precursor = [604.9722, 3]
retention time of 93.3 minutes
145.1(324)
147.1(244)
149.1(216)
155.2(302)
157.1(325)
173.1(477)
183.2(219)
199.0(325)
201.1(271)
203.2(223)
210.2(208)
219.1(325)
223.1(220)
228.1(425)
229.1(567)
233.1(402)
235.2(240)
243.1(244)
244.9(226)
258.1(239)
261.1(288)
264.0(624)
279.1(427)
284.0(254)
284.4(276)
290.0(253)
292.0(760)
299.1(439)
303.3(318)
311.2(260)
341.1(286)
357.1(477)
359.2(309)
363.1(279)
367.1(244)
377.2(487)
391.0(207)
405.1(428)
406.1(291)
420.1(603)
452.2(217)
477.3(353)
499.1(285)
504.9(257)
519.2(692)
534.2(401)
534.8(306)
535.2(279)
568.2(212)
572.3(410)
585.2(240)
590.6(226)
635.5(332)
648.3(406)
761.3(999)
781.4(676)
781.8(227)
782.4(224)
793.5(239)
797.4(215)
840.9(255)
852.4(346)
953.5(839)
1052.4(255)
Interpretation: (+57.02)-SFLENLVTAFDVGSEK
Est. probability: 90%
Next best: nothing close
Calculated monoisotopic mass: 1811.8941 Da
Precursor mass error: +0.3 ppm
Explained intensity: 39%
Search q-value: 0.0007
Measured neutral mass: 1811.895 Da
Stretches of unproven order: S14-E15
Marked peaks: b6+ or y14++ 761.3; y9+ 953.5; b2+ 292.0; y5+ 519.2; y7+ 781.4; y4+ 420.1; a3+ 377.2; b3+ 405.1; b5+ 648.3; b4+ 534.2; y9++ 477.3; y8+ 852.4; b1+ 145.1; y3+ 363.1; y10+ 1052.4; y1+ 147.1; y2-H2O+ 258.1; b10++ 590.6; b3++ 203.2

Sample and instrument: Peptides were generated by digestion with trypsin. Ions fragmented via HCD. Fragment tolerance: 0.5 m/z.